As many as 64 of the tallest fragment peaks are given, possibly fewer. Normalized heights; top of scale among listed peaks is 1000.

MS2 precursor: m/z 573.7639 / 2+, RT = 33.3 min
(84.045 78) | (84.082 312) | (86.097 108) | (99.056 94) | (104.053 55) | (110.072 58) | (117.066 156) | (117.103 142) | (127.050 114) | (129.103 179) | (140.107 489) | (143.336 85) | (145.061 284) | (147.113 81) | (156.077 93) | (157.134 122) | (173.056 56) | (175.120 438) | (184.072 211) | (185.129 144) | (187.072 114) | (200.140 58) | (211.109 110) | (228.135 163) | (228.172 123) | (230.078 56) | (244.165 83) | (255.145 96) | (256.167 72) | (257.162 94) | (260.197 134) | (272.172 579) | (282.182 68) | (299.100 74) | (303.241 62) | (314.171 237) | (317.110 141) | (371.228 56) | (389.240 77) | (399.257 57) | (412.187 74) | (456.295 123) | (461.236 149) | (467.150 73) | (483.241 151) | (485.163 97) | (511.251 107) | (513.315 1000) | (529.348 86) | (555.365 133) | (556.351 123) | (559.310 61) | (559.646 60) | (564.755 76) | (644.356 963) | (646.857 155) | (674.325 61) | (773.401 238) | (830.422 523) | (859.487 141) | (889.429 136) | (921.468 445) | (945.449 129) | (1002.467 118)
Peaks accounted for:
- y1 +R, 175.120
- y2 +P, 272.172
- y3 +K[+56.0262], 456.295
- y4 +G, 513.315
- y5 +M, 644.356
- y6 +E, 773.401
- y7 +G, 830.422
- y8 +D, 945.449
- y9 +G, 1002.467
- b2 +GS, 145.061
- b4 +GD, 317.110
- y2-NH3, 255.145
- y5-NH3++, 314.171
- b2-H2O, 127.050
- b3-H2O, 184.072
- b4-H2O, 299.100
- b6-H2O, 485.163
- a2, 117.066
- precursor-H2O++, 564.755
- internal GD, 173.056
- internal GE, 187.072
- internal GDG, 230.078
- internal K[+56.0262]P, 282.182
- E-H2O immonium, 84.045
- M immonium, 104.053
Potential peptides:
1. GSGDGEMGK[+56.0262]PR (90%)
PTMs: propionylation on K9
Theoretical neutral mass: 1145.5135 Da
Precursor mass error: -0.2 ppm
Matched intensity: 55%
Bond coverage: 9 of 10
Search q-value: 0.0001
Protein: GDP-mannose 4,6 dehydratase (GMDS, O60547)
Organism: Homo sapiens
Precursor neutral mass: 1145.513 Da

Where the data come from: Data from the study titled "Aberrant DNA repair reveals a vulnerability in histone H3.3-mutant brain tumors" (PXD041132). This one is from Homo sapiens. Recorded for this sample: strain: U2OS; material: cells (histone gel bands from total extract). The sample was digested using trypsin. Instrument: Q Exactive HF, HCD.